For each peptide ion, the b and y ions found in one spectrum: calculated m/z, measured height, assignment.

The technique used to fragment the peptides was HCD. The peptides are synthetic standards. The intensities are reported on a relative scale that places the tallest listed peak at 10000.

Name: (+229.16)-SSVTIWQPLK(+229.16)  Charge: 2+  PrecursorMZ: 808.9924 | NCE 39
(317.202 2700) <b1>,
(376.276 5000) <y1>,
(404.234 5400) <b2>,
(489.360 1300) <y2>,
(503.303 5298) <b3>,
(586.413 6499) <y3>,
(604.350 10000) <b4>,
(714.471 500) <y4>,
(717.434 4199) <b5>,
(900.550 600) <y5>,
(903.514 1100) <b6>,
(1013.635 100) <y6>,
(1031.572 700) <b7>,
(1114.682 100) <y7>

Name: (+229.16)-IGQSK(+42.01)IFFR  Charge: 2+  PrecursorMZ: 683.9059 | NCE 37
(175.119 10000) <y1>,
(322.187 1700) <y2>,
(343.254 7002) <b1>,
(393.240 900) <b5 2+>,
(400.276 2200) <b2>,
(449.782 600) <b6 2+>,
(469.256 1801) <y3>,
(523.316 100) <b7 2+>,
(528.334 3201) <b3>,
(582.340 1300) <y4>,
(615.366 2300) <b4>,
(752.445 900) <y5>,
(785.472 8501) <b5>,
(839.477 1600) <y6>,
(898.556 5498) <b6>,
(967.536 900) <y7>,
(1024.557 9399) <y8>,
(1045.624 2600) <b7>,
(1192.693 1600) <b8>

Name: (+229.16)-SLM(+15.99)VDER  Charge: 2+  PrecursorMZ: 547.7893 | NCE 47
(175.119 4399) <y1>,
(304.162 10000) <y2>,
(317.202 2200) <b1>,
(419.188 100) <y3>,
(430.286 1700) <b2>,
(518.257 100) <y4>,
(577.322 200) <b3>

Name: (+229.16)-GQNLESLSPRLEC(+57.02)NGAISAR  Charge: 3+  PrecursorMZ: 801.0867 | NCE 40
(175.119 10000) <y1>,
(246.156 1200) <y2>,
(287.192 3101) <b1>,
(333.188 1700) <y3>,
(415.250 3601) <b2>,
(446.272 800) <y4>,
(517.309 1100) <y5>,
(529.293 8398) <b3>,
(574.331 2600) <y6>,
(642.377 5000) <b4>,
(656.365 600) <b10 2+>,
(672.346 2200) <y12 2+>,
(688.374 2500) <y7>,
(715.862 1000) <y13 2+>,
(771.420 7700) <b5>,
(772.404 3301) <y14 2+>,
(777.428 2100) <b12 2+>,
(815.920 4800) <y15 2+>,
(848.404 5098) <y8>,
(857.443 1400) <b13 2+>,
(858.452 7002) <b6>,
(880.441 1500) <y16 2+>,
(914.465 1200) <b14 2+>,
(936.983 900) <y17 2+>,
(942.975 5200) <b15 2+>,
(971.536 2600) <b7>,
(977.447 3501) <y9>,
(978.494 5698) <b16 2+>,
(1058.568 3601) <b8>,
(1078.552 1100) <b18 2+>,
(1090.531 4900) <y10>,
(1114.071 2600) <b19 2+>

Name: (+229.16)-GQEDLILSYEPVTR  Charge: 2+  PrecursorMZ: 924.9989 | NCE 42
(175.119 3501) <y1>,
(276.167 800) <y2>,
(287.192 1801) <b1>,
(375.235 200) <y3>,
(415.250 1500) <b2>,
(472.288 6499) <y4>,
(544.293 1200) <b3>,
(601.330 300) <y5>,
(659.320 10000) <b4>,
(764.394 400) <y6>,
(772.404 5298) <b5>,
(851.426 700) <y7>,
(885.488 3201) <b6>,
(964.510 700) <y8>,
(998.572 900) <b7>,
(1077.594 400) <y9>,
(1085.604 500) <b8>,
(1190.678 1300) <y10>,
(1248.667 100) <b9>,
(1305.705 300) <y11>,
(1377.710 200) <b10>,
(1434.747 100) <y12>,
(1674.879 200) <b13>

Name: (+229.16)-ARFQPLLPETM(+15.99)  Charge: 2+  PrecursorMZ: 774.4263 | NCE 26
(166.053 1143) <y1>,
(267.101 2000) <y2>,
(471.790 571) <b6 2+>,
(493.196 7998) <y4>,
(528.332 3428) <b7 2+>,
(576.858 571) <b8 2+>,
(606.280 857) <y5>,
(641.379 2571) <b9 2+>,
(732.435 1428) <b4>,
(816.417 857) <y7>,
(942.572 1143) <b6>,
(1055.656 10000) <b7>,
(1281.752 1143) <b9>

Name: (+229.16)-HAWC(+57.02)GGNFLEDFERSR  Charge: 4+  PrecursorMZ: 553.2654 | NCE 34
(175.119 700) <y1>,
(184.118 500) <b1 2+>,
(209.630 400) <y3 2+>,
(219.637 400) <b2 2+>,
(262.151 300) <y2>,
(312.676 4399) <b3 2+>,
(347.685 2900) <y5 2+>,
(367.229 4099) <b1>,
(392.692 2300) <b4 2+>,
(405.199 1100) <y6 2+>,
(418.252 500) <y3>,
(421.202 900) <b5 2+>,
(438.266 8701) <b2>,
(449.713 500) <b6 2+>,
(469.720 1400) <y7 2+>,
(506.735 1100) <b7 2+>,
(526.262 2400) <y8 2+>,
(529.572 400) <y13 3+>,
(580.269 700) <b8 2+>,
(599.796 2300) <y9 2+>,
(624.346 2500) <b3>,
(656.818 1600) <y10 2+>,
(685.328 2300) <y11 2+>,
(694.363 1000) <y5>,
(713.839 10000) <y12 2+>,
(784.376 300) <b4>,
(793.854 6899) <y13 2+>,
(809.390 200) <y6>,
(841.398 200) <b5>,
(886.894 300) <y14 2+>,
(898.419 100) <b6>,
(922.413 300) <y15 2+>,
(1012.462 100) <b7>

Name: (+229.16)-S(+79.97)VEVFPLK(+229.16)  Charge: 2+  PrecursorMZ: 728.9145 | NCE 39
(376.276 7598) <y1>,
(397.169 1700) <b1>,
(489.360 800) <y2>,
(586.413 10000) <y3>,
(625.280 1600) <b3>,
(724.348 1000) <b4>,
(733.481 3999) <y4>,
(832.549 1600) <y5>,
(871.416 400) <b5>,
(961.592 700) <y6>,
(1060.660 500) <y7>

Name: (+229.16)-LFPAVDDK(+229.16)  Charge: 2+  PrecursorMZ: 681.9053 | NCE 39
(343.254 10000) <b1>,
(376.276 6401) <y1>,
(437.248 500) <y6 2+>,
(490.323 6099) <b2>,
(491.303 3999) <y2>,
(510.782 200) <y7 2+>,
(587.375 200) <b3>,
(606.330 1600) <y3>,
(658.413 900) <b4>,
(705.398 1000) <y4>,
(757.481 500) <b5>,
(776.435 800) <y5>,
(872.508 800) <b6>,
(873.488 4399) <y6>,
(987.535 600) <b7>,
(1020.556 1400) <y7>

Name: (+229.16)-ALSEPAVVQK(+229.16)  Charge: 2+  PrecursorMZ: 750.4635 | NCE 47
(301.207 10000) <b1>,
(376.276 2700) <y1>,
(414.291 4099) <b2>,
(501.323 3000) <b3>,
(504.334 1801) <y2>,
(603.403 1200) <y3>,
(630.366 2400) <b4>,
(702.471 300) <y4>,
(727.419 900) <b5>,
(773.508 100) <y5>,
(798.456 1200) <b6>,
(870.561 600) <y6>,
(897.524 300) <b7>

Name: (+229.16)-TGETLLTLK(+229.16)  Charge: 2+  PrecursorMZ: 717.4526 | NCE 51
(331.218 3701) <b1>,
(376.276 3899) <y1>,
(388.239 3000) <b2>,
(489.360 1200) <y2>,
(517.282 10000) <b3>,
(618.330 7100) <b4>,
(731.414 2400) <b5>,
(844.498 500) <b6>

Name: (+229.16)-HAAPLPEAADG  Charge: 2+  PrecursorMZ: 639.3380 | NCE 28
(191.066 600) <y2>,
(262.103 300) <y3>,
(333.140 400) <y4>,
(360.224 1300) <b5 2+>,
(367.229 300) <b1>,
(408.750 700) <b6 2+>,
(438.266 700) <b2>,
(473.271 5000) <b7 2+>,
(508.790 5400) <b8 2+>,
(509.303 5801) <b3>,
(544.309 1300) <b9 2+>,
(559.236 3101) <y6>,
(601.822 1801) <b10 2+>,
(606.356 400) <b4>,
(719.440 10000) <b5>,
(769.373 400) <y8>,
(840.410 100) <y9>,
(945.536 800) <b7>,
(1016.573 400) <b8>,
(1087.610 100) <b9>

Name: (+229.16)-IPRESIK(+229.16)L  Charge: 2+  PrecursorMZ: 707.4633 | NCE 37
(343.254 10000) <b1>,
(406.745 200) <b5 2+>,
(489.360 2200) <y2>,
(536.340 7300) <y7 2+>,
(596.408 700) <b3>,
(602.444 700) <y3>,
(641.916 3401) <b7 2+>,
(689.476 2000) <y4>,
(725.451 1000) <b4>,
(812.483 200) <b5>,
(818.518 1700) <y5>,
(925.567 500) <b6>,
(1071.672 3999) <y7>

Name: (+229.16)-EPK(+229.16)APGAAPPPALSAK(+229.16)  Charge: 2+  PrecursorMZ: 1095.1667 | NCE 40
(359.213 3999) <b1>,
(376.276 3401) <y1>,
(447.313 2100) <y2>,
(456.266 500) <b2>,
(505.316 300) <y8 2+>,
(534.345 3201) <y3>,
(590.858 2200) <b8 2+>,
(639.385 800) <b9 2+>,
(647.429 1600) <y4>,
(718.466 500) <y5>,
(813.523 5000) <b3>,
(815.519 3301) <y6>,
(867.538 200) <y14 2+>,
(884.561 3899) <b4>,
(912.572 6099) <y7>,
(916.064 1300) <y15 2+>,
(981.613 100) <b5>,
(1009.624 10000) <y8>,
(1038.635 1000) <b6>,
(1080.661 1100) <y9>,
(1109.672 3000) <b7>,
(1151.699 300) <y10>,
(1180.709 2900) <b8>,
(1208.720 200) <y11>,
(1277.762 300) <b9>,
(1305.773 1300) <y12>,
(1376.810 200) <y13>